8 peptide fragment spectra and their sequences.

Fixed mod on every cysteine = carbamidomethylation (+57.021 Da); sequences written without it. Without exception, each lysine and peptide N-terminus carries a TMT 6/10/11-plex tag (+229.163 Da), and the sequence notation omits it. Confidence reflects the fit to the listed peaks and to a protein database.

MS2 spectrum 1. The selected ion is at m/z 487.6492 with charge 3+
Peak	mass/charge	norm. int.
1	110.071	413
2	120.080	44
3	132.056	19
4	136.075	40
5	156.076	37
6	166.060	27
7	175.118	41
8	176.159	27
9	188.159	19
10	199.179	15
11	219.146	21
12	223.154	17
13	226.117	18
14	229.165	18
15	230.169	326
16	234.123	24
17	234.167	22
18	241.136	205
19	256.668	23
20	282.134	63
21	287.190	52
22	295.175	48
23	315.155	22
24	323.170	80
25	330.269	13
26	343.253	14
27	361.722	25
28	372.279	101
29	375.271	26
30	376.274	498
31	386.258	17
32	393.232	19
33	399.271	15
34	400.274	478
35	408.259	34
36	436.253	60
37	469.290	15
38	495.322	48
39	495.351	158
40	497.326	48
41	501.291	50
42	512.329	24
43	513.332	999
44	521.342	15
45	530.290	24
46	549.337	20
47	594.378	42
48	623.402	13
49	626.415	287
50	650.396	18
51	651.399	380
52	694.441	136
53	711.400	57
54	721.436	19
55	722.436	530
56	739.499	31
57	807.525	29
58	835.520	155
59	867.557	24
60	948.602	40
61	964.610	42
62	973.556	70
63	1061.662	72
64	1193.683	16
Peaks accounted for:
- 110.071: imm(H)
- 226.117: int. PGA
- 230.169: intact tag
- 287.190: b1
- 323.170: int. PPGA
- 372.279: a2
- 376.274: y1
- 400.274: b2
- 436.253: int. PPGAI
- 495.322: y2-H2O
- 497.326: b3
- 513.332: y2
- 549.337: int. PPGAIL
- 594.378: b4
- 623.402: a5
- 626.415: y3
- 651.399: b5
- 694.441: a6
- 722.436: b6
- 739.499: y4
- 807.525: a7
- 835.520: b7
- 867.557: y6
- 948.602: b8
- 964.610: y7
- 1061.662: y8
Call: GLPPGAILHK
Confidence in the match: secure
Also possible: none

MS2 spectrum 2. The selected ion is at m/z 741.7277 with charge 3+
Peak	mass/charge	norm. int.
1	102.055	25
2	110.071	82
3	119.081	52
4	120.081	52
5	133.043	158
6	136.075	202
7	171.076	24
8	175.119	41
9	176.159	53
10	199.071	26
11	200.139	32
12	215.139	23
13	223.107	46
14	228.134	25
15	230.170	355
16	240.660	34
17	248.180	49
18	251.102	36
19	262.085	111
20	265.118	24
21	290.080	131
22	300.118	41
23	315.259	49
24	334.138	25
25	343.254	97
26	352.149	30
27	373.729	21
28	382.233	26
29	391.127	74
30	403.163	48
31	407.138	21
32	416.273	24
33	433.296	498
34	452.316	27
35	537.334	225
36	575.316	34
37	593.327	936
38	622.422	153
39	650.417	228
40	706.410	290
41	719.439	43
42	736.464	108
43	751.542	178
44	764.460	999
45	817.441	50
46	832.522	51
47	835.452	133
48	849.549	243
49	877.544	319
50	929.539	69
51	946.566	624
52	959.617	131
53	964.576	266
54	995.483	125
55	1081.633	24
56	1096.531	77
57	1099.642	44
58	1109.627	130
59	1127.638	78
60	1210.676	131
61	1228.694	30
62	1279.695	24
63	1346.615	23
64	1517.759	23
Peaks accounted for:
- 102.055: imm(E)
- 110.071: imm(H)
- 133.043: imm(C(cam))
- 136.075: imm(Y)
- 200.139: int. LN-CO
- 223.107: int. SY-CO
- 228.134: int. LN
- 230.170: intact tag
- 240.660: b2^2+
- 251.102: int. SY
- 262.085: int. TC
- 265.118: int. YT
- 290.080: int. CE
- 315.259: a1
- 334.138: int. SYT-H2O
- 343.254: b1
- 352.149: int. SYT
- 373.729: b5-H2O^2+
- 391.127: int. TCE
- 403.163: int. CEI
- 416.273: y2-NH3
- 433.296: y2
- 452.316: a2
- 537.334: b3
- 575.316: y3-H2O
- 593.327: y3
- 622.422: a4
- 650.417: b4
- 706.410: y4
- 736.464: a5
- 764.460: b5
- 817.441: y5-H2O
- 835.452: y5
- 849.549: a6
- 877.544: b6
- 946.566: b7-H2O
- 964.576: b7
- 995.483: y6
- 1096.531: y7
- 1099.642: a8
- 1109.627: b8-H2O
- 1127.638: b8
- 1210.676: b9-H2O
- 1228.694: b9
- 1346.615: y9
- 1517.759: b11
Call: LHGLNISYTCEICGK
Confidence in the match: secure
Also possible: none

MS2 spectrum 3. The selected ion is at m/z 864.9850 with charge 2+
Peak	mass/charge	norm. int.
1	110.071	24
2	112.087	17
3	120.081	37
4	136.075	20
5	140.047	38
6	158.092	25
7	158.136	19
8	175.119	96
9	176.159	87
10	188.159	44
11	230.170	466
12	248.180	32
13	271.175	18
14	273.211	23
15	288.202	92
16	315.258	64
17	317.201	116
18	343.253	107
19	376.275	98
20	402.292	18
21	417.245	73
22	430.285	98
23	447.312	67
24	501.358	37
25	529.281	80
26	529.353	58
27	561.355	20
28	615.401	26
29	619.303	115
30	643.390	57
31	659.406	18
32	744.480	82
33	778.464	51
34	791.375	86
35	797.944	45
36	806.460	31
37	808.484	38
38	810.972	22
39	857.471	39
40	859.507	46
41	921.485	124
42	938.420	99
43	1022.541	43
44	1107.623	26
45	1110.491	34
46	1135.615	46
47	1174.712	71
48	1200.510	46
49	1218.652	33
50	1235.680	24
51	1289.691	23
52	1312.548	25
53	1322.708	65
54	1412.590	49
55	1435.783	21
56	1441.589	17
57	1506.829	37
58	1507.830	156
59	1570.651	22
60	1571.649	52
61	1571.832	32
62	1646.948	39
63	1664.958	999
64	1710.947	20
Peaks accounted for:
- 136.075: imm(Y)
- 230.170: intact tag
- 315.258: a1
- 343.253: b1
- 376.275: y1
- 402.292: a2
- 430.285: b2
- 447.312: y2
- 501.358: a3
- 529.353: b3
- 615.401: a4
- 643.390: b4
- 744.480: y5-CH4SO
- 778.464: a5
- 806.460: b5
- 808.484: y5
- 859.507: y6-CH4SO
- 921.485: b6
- 1022.541: b7
- 1107.623: a8
- 1135.615: b8
- 1218.652: b9-CH4SO
- 1235.680: y9-CH4SO
- 1289.691: b10-CH4SO
- 1322.708: y10-CH4SO
Call: LSVNYDTLM(ox)AK
Confidence in the match: secure
Also possible: none

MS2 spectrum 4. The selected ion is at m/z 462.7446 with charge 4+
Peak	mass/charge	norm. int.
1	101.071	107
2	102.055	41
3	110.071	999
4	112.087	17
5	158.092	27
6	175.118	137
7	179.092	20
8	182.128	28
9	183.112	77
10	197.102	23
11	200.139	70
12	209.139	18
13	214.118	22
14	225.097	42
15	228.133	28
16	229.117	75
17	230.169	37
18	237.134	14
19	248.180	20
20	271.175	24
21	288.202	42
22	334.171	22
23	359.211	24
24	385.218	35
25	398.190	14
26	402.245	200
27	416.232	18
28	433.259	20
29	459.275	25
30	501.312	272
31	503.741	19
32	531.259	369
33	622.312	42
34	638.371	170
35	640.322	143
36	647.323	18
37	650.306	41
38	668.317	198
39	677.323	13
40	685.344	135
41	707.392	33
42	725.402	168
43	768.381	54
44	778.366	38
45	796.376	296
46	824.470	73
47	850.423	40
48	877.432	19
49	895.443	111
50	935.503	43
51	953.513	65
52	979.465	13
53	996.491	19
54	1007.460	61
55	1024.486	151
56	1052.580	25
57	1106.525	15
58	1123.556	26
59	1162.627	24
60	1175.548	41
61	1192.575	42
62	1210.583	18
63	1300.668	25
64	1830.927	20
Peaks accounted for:
- 101.071: imm(Q)
- 102.055: imm(E)
- 110.071: imm(H)
- 112.087: imm(R-NH3)
- 158.092: y1-NH3
- 175.118: y1
- 197.102: int. SH-CO
- 200.139: int. QV-CO
- 209.139: int. HV-CO
- 214.118: int. VN
- 225.097: int. SH
- 228.133: int. QV
- 229.117: int. VE
- 230.169: intact tag
- 237.134: int. HV
- 271.175: y2-NH3
- 288.202: y2
- 359.211: b1
- 385.218: y3-NH3
- 402.245: y3
- 416.232: b2
- 501.312: y4
- 503.741: b7-H2O^2+
- 531.259: b3
- 638.371: y5
- 640.322: a4
- 650.306: b4-H2O
- 668.317: b4
- 707.392: y6-H2O
- 725.402: y6
- 768.381: a5
- 778.366: b5-H2O
- 796.376: b5
- 824.470: y7
- 877.432: b6-H2O
- 895.443: b6
- 935.503: y8-H2O
- 953.513: y8
- 996.491: a7
- 1007.460: b7-NH3
- 1024.486: b7
- 1052.580: y9
- 1106.525: b8-NH3
- 1123.556: b8
- 1162.627: y10-H2O
- 1192.575: b9-H2O
- 1210.583: b9
- 1300.668: y11-NH3
Call: EGDHQVEVSHVNLR
Confidence in the match: secure
Also possible: none

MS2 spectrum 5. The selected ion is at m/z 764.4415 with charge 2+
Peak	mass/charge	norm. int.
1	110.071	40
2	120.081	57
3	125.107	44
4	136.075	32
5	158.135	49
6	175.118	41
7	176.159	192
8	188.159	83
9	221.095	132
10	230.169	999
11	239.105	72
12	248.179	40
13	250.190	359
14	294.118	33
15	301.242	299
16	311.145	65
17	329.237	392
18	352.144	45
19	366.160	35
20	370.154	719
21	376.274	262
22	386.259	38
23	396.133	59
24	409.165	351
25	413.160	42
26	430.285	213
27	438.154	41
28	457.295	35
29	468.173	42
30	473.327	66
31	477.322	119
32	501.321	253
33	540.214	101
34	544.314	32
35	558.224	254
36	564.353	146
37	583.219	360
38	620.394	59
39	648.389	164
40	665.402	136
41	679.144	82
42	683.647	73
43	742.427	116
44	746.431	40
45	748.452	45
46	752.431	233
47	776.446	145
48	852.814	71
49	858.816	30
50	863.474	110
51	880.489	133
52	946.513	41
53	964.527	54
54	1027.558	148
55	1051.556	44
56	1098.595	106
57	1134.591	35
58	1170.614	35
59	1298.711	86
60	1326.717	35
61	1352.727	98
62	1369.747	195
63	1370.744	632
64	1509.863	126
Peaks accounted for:
- 120.081: imm(F)
- 230.169: intact tag
- 301.242: a1
- 329.237: b1
- 376.274: y1
- 430.285: b2
- 473.327: a3
- 477.322: y2
- 501.321: b3
- 564.353: y3
- 620.394: a4
- 648.389: b4
- 665.402: y4
- 748.452: a5
- 752.431: y5
- 776.446: b5
- 863.474: b6
- 880.489: y6
- 946.513: b7-H2O
- 964.527: b7
- 1027.558: y7
- 1051.556: b8
- 1098.595: y8
- 1134.591: b9-H2O
Call: VTAFQSTSTK
Confidence in the match: secure
Also possible: none

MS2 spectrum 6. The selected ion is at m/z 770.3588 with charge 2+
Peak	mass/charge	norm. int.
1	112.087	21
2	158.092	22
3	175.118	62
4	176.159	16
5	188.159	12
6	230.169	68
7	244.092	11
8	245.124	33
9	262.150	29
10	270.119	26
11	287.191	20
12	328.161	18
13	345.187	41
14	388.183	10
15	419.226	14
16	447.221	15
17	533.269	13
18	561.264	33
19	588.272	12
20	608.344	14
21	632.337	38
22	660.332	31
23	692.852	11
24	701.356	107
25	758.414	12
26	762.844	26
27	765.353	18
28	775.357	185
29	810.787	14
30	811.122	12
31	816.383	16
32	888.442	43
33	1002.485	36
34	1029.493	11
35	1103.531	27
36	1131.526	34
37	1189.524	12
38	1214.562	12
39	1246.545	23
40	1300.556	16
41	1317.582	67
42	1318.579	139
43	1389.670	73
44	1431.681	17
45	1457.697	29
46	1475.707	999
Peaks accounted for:
- 112.087: imm(R-NH3)
- 158.092: y1-NH3
- 175.118: y1
- 230.169: intact tag
- 245.124: y2-NH3
- 262.150: y2
- 287.191: b1
- 345.187: y3-CH4SO
- 419.226: a2
- 447.221: b2
- 533.269: a3
- 561.264: b3
- 588.272: y5-CH4SO
- 632.337: a4
- 660.332: b4
- 701.356: y6-CH4SO
- 765.353: y6
- 775.357: b5
- 816.383: y7-CH4SO
- 888.442: b6
- 1002.485: b7
- 1029.493: y9-CH4SO
- 1103.531: a8
- 1131.526: b8
- 1189.524: y10-CH4SO
- 1214.562: b9-CH4SO
Call: GCNVDINEM(ox)SR
Confidence in the match: secure
Also possible: none

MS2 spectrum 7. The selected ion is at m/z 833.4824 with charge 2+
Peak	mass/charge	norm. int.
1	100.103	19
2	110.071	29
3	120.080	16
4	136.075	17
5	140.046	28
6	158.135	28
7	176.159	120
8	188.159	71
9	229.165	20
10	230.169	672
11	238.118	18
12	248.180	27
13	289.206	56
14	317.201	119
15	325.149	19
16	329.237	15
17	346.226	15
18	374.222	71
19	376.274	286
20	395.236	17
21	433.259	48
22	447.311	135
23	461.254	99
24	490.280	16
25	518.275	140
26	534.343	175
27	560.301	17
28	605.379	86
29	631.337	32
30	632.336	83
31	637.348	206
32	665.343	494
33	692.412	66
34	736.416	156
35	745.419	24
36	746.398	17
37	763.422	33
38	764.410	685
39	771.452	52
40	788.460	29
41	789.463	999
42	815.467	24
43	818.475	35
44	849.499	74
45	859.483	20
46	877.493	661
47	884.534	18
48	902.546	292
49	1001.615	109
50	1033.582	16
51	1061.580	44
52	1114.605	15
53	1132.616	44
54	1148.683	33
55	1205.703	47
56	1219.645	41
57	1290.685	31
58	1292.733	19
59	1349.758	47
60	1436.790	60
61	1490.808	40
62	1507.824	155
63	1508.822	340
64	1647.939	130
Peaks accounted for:
- 120.080: imm(F)
- 230.169: intact tag
- 289.206: a1
- 317.201: b1
- 346.226: a2
- 374.222: b2
- 376.274: y1
- 395.236: y6^2+
- 433.259: a3
- 447.311: y2
- 461.254: b3
- 490.280: a4
- 518.275: b4
- 534.343: y3
- 605.379: y4
- 637.348: a5
- 665.343: b5
- 692.412: y5
- 736.416: a6
- 746.398: b6-H2O
- 764.410: b6
- 771.452: y6-H2O
- 789.463: y6
- 849.499: a7
- 859.483: b7-H2O
- 877.493: b7
- 884.534: y7-H2O
- 902.546: y7
- 1001.615: y8
- 1033.582: a9
- 1061.580: b9
- 1114.605: b10-H2O
- 1132.616: b10
- 1148.683: y9
- 1205.703: y10
- 1219.645: b11
- 1290.685: b12
- 1292.733: y11
- 1349.758: y12
Call: SGSGFVLPSASAK
Confidence in the match: secure
Also possible: none

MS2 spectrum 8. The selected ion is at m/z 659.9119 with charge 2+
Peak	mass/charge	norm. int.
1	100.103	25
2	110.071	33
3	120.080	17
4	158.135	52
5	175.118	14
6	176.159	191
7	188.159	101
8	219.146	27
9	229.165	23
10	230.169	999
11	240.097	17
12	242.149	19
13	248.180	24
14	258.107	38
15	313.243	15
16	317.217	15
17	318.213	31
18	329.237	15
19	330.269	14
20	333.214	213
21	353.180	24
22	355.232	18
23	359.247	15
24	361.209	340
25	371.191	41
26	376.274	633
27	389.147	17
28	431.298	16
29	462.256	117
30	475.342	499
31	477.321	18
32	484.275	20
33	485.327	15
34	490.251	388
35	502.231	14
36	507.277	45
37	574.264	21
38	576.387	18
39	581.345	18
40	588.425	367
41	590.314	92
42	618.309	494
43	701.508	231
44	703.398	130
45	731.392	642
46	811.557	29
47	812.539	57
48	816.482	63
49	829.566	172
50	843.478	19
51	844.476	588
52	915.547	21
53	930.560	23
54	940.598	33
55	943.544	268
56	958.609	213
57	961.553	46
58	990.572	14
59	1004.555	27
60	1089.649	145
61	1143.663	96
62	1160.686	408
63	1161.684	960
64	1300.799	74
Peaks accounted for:
- 230.169: intact tag
- 240.097: int. EQ-H2O
- 242.149: int. QL
- 258.107: int. EQ
- 333.214: a1
- 353.180: int. EQL-H2O
- 355.232: int. QLI
- 359.247: y1-NH3
- 361.209: b1
- 371.191: int. EQL
- 376.274: y1
- 462.256: a2
- 475.342: y2
- 484.275: int. EQLI
- 490.251: b2
- 588.425: y3
- 590.314: a3
- 618.309: b3
- 701.508: y4
- 703.398: a4
- 731.392: b4
- 812.539: y5-NH3
- 816.482: a5
- 829.566: y5
- 844.476: b5
- 915.547: a6
- 940.598: y6-H2O
- 943.544: b6
- 958.609: y6
Call: MEQLIVK
Confidence in the match: secure
Also possible: none

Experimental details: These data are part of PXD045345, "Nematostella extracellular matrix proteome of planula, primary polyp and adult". The sample analysed here came from Nematostella vectensis. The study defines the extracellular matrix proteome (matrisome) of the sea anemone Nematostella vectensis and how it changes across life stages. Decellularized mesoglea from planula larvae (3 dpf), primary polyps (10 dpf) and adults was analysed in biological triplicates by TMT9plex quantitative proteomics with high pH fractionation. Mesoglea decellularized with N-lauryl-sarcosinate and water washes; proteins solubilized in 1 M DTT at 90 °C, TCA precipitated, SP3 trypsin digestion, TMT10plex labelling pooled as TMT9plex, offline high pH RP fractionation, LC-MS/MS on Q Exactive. Enzyme: trypsin. Instrument for these spectra: Q Exactive.